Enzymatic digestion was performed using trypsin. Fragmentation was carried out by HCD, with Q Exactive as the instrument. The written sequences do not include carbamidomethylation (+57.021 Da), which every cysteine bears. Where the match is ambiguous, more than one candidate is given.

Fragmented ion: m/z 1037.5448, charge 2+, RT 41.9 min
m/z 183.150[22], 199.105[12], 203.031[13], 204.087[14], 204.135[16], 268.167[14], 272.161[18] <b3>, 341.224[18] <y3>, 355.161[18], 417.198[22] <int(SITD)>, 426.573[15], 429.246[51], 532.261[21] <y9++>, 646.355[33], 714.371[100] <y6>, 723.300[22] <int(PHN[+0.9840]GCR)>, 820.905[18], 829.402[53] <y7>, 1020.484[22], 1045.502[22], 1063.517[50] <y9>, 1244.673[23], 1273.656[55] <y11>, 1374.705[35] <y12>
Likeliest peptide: IASITDVTPIPHN[+0.9840]GCRPPK
Match probability: 0.90
Molecular formula: C90H148N26O28S | Calculated mass: 2073.0677 Da | Bonds covered: 7 of 18 | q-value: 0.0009 | Residues whose order the peaks leave open: I1-S3, I4-V7, P9-I10, P11-H12, G14-R16, P17-K19